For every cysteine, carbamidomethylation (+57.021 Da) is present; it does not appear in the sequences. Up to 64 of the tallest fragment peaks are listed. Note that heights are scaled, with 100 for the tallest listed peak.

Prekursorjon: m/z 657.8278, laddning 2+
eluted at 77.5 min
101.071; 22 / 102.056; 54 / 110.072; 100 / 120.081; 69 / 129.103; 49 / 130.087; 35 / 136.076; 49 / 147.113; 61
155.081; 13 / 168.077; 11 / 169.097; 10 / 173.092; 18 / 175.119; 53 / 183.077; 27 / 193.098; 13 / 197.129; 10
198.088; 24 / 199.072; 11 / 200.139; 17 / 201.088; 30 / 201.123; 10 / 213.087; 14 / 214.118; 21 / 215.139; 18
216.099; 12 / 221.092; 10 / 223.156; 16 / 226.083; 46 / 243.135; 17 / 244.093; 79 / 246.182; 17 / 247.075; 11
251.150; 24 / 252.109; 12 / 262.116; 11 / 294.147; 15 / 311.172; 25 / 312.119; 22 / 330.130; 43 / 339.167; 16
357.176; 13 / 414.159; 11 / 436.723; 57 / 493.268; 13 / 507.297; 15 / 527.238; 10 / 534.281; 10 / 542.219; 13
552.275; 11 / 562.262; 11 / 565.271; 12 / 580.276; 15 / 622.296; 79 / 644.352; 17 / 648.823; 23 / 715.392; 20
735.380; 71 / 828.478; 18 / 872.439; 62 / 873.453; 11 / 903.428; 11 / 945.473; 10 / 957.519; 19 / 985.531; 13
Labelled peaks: 175.12 is y(1) | 565.27 is y(4) | 622.30 is y(5) | 735.38 is y(6) | 872.44 is y(7) | 436.72 is y(7)(2+) | 985.53 is y(8) | 493.27 is y(8)(2+) | 201.09 is b(2) | 330.13 is b(3) | 580.28 is b(5) | 183.08 is b(2)-H2O | 312.12 is b(3)-H2O | 562.26 is b(5)-H2O | 102.06 is a(1) | 173.09 is a(2) | 552.28 is a(5) | 648.82 is parent-H2O(2+) | 215.14 is int. EI-CO | 223.16 is int. IH-CO | 243.14 is int. EI | 251.15 is int. IH | 110.07 is immonium H | 120.08 is immonium F
Sequence: EAEIHLGNFER [near certain]
Mods: none
Elemental formula: C57H87N17O19
Calculated monoisotopic mass: 1313.6364 Da
Precursor mass error: +3.5 ppm
Explained intensity: 52%
Backbone bonds with an ion: 7 of 10
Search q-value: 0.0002
Order not fixed by the main ion series: E1-A2, N8-E10
Apparently also in the isolation window: ENIELAHNFVK (2+), giving 147.11 is y(1) | 244.09 is b(2) | 246.18 is y(2) | 357.18 is b(3) | 507.30 is y(4) | 644.35 is y(5) | 715.39 is y(6) | 828.48 is y(7) | 957.52 is y(8)

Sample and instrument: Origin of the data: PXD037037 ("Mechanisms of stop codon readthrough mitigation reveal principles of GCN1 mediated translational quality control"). The study's record names Caenorhabditis elegans and Homo sapiens. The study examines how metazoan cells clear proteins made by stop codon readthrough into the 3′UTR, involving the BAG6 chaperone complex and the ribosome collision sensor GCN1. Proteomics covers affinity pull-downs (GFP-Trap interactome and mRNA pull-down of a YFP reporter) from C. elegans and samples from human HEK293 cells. The proteins were cleaved with trypsin. The peptide ions were fragmented by HCD; the mass spectrometer was Q Exactive HF.